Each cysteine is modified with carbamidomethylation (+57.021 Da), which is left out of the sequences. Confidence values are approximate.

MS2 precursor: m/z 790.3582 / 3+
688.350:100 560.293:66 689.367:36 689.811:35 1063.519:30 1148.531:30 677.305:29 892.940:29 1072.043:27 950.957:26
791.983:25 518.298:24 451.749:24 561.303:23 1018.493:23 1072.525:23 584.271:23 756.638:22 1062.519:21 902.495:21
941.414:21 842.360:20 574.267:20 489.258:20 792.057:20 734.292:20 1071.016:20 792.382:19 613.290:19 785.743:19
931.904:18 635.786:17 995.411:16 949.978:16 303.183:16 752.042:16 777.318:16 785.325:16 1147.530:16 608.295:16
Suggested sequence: TQFHYLPMECCTIQAWQR
P(correct): 99%
Modifications: only the fixed ones | Chemical formula: C104H153N29O29S3 | Precursor error: -1.0 ppm | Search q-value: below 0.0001 | Measured neutral mass: 2368.053 Da
Fragment annotation:
688.350	y5
560.293	y4
677.305	b5
451.749	y7^2+
1018.493	b8
1062.519	y8
902.495	y7
574.267	b9^2+
489.258	y3
734.292	b11^2+
931.904	b15-H2O^2+
303.183	y2
1147.530	b9

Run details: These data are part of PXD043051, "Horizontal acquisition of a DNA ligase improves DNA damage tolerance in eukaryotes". Origin (species): Adineta vaga. Sample conditions: material: whole animal soluble protein extract. Enzyme: trypsin. Mass spectrometer used: timsTOF Pro.